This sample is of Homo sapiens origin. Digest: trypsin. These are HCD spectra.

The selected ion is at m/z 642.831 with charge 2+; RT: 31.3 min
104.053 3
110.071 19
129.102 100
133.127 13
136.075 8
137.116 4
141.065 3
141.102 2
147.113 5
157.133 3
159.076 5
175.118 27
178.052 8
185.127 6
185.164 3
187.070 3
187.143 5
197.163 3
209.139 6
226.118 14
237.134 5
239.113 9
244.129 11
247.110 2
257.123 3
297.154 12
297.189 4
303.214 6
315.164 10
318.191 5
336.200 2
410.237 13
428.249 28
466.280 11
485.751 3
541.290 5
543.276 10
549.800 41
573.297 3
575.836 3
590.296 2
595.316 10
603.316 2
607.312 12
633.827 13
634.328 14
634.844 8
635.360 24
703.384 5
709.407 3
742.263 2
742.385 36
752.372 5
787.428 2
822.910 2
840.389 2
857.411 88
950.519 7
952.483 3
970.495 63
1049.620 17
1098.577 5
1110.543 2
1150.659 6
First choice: ADKLDFEYKR 0.99
Modifications: none
Theoretical neutral mass: 1283.6510 Da
Share of listed intensity explained: 57%
Protein match: Protein Hook homolog 3 (HOOK3, Q86VS8)
Taxon: Homo sapiens
Neutral mass: 1283.647 Da
Interpreted peaks: 857.411: y6; 970.495: y7; 549.800: y8++; 742.385: y5; 428.249: b4; 175.118: y1; 634.328: prec-H2O++ 13C; 410.237: b4-H2O; 633.827: prec-H2O++; 297.154: b3-H2O; 607.312: y9++; 244.129: DK internal; 466.280: y3; 315.164: b3; 543.276: b5; 595.316: y4; 136.075: imm Y; 303.214: y2; 541.290: y8-NH3++; 159.076: a2; 187.070: b2; 952.483: y7-H2O; 485.751: y7++; 1110.543: b9; 840.389: y6-NH3